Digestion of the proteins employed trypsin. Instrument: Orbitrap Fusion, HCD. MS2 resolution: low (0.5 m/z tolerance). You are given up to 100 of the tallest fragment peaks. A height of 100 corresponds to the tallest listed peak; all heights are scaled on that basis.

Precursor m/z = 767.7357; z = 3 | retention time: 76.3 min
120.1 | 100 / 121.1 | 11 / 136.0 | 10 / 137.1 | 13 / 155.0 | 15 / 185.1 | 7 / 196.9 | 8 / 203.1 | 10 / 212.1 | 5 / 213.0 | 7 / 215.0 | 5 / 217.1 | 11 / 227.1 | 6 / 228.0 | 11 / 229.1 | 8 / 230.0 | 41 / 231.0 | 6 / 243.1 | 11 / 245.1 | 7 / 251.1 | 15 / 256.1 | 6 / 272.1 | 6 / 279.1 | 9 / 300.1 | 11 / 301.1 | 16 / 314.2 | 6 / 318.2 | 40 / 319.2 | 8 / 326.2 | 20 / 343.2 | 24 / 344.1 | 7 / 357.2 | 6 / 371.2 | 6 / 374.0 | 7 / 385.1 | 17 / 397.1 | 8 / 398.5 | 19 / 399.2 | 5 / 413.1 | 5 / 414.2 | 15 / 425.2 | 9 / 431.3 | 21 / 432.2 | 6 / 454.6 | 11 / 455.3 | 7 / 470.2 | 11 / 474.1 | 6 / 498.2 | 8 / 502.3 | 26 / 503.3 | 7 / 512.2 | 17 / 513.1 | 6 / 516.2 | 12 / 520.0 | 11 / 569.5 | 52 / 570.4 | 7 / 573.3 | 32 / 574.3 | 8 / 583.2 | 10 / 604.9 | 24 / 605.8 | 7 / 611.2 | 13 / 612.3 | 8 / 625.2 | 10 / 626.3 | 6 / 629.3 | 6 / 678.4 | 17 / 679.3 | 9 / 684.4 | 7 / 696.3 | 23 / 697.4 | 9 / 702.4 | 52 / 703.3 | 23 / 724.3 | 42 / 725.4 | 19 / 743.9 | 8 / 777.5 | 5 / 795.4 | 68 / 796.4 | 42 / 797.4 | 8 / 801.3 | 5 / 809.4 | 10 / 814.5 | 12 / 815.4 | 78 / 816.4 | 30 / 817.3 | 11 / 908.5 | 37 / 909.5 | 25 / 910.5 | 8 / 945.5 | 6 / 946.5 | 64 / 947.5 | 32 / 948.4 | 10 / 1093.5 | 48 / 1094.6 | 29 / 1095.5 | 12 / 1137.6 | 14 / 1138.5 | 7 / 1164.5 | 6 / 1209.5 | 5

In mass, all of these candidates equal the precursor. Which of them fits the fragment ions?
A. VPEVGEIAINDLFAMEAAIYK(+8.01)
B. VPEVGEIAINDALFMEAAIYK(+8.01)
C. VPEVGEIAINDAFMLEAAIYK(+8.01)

C
Per candidate, the matched b and y ions number 18 for A, 19 for B and 22 for C.

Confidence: almost certain
Ions assigned: {"120.1": "F immonium", "136.0": "Y immonium", "155.0": "y1", "300.1": "y2-H2O", "301.1": "y2-NH3", "318.2": "y2", "326.2": "b3", "414.2": "y3-NH3", "425.2": "b4", "431.3": "y3", "432.2": "y3 13C", "502.3": "y4", "503.3": "y4 13C", "569.5": "b11(2+)", "573.3": "y5", "574.3": "y5 13C", "583.2": "y10(2+) or a6", "604.9": "b12(2+)", "611.2": "b6", "678.4": "b13(2+)", "684.4": "y6-H2O", "696.3": "a7", "702.4": "y6", "703.3": "y6 13C", "724.3": "b7", "725.4": "b7 13C", "743.9": "b14(2+)", "795.4": "b8", "796.4": "b8 13C", "815.4": "y7", "816.4": "y7 13C", "908.5": "b9", "909.5": "b9 13C", "946.5": "y8", "947.5": "y8 13C", "1093.5": "y9", "1094.6": "y9 13C", "1137.6": "b11", "1138.5": "b11 13C", "1164.5": "y10"}